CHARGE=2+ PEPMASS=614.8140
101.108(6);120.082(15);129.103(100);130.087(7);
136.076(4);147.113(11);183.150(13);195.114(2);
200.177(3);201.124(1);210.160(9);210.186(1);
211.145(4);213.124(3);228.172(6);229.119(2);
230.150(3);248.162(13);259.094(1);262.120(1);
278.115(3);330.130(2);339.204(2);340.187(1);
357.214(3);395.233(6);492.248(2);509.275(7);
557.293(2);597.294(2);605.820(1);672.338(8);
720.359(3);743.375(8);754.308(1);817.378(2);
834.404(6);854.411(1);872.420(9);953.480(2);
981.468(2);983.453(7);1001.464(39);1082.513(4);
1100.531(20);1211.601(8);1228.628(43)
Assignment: KVEEAYNFTK
Conf.: secure, 99%
Modified residues: none
Monoisotopic mass: 1227.6136 Da
Error: -0.1 ppm
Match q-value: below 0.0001
Taxon: Bacillus subtilis
Neutral mass: 1227.613 Da
Order not shown by the fragments: none
Annotated peaks: 147.113 -> y1, 248.162 -> y2, 395.233 -> y3, 509.275 -> y4, 672.338 -> y5, 743.375 -> y6, 872.420 -> y7, 1001.464 -> y8, 1100.531 -> y9, 228.172 -> b2, 357.214 -> b3, 557.293 -> b5, 720.359 -> b6, 834.404 -> b7, 981.468 -> b8, 1082.513 -> b9, 129.103 -> y1-H2O, 130.087 -> y1-NH3, 230.150 -> y2-H2O, 492.248 -> y4-NH3, 854.411 -> y7-H2O, 983.453 -> y8-H2O, 210.160 -> b2-H2O, 211.145 -> b2-NH3, 339.204 -> b3-H2O, 340.187 -> b3-NH3, 817.378 -> b7-NH3, 101.108 -> a1, 200.177 -> a2, 953.480 -> a8, 1228.628 -> parent, 201.124 -> internal VE-CO, 229.119 -> internal VE, 259.094 -> internal EE, 262.120 -> internal NF, 278.115 -> internal YN, 330.130 -> internal EEA, 120.082 -> imm(F), 136.076 -> imm(Y)

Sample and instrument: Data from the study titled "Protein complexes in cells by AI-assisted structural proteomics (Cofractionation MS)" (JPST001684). This sample is of Bacillus subtilis subsp. subtilis str. 168 origin. Experimental condition: strain: 168. Proteins were proteolysed with trypsin. Instrument = Q Exactive.